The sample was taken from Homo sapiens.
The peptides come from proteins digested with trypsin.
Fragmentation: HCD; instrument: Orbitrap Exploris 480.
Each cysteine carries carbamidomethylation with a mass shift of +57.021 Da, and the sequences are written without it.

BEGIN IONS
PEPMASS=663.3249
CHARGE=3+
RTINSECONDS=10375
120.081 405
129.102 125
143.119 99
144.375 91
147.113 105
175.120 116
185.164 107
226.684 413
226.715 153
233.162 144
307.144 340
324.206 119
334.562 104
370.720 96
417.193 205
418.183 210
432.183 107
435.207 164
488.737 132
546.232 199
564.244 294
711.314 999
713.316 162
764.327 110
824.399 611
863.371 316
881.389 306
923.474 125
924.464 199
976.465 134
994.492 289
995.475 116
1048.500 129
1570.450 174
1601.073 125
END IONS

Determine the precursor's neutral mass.
Taking the proton mass 1.00728 off the m/z and then multiplying by 3 gives 1986.953 Da.

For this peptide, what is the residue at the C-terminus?
That is lysine (K).

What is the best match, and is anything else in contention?
AGGFNDFATLAVIFEQCK
Assignment confidence: near certain
Not ruled out: none in contention

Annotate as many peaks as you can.
y1	147.113
y2	307.144
y3	435.207
y4	564.244
y5	711.314
y6	824.399
y7	923.474
y8	994.492
b9	881.389
y1-H2O	129.102
y3-H2O	417.193
y3-NH3	418.183
y4-H2O	546.232
b9-H2O	863.371
b10-H2O	976.465
imm F	120.081

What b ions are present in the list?
b9.

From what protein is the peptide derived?
Probable ATP-dependent RNA helicase DHX40 (DHX40, Q8IX18), residues 547 to 564.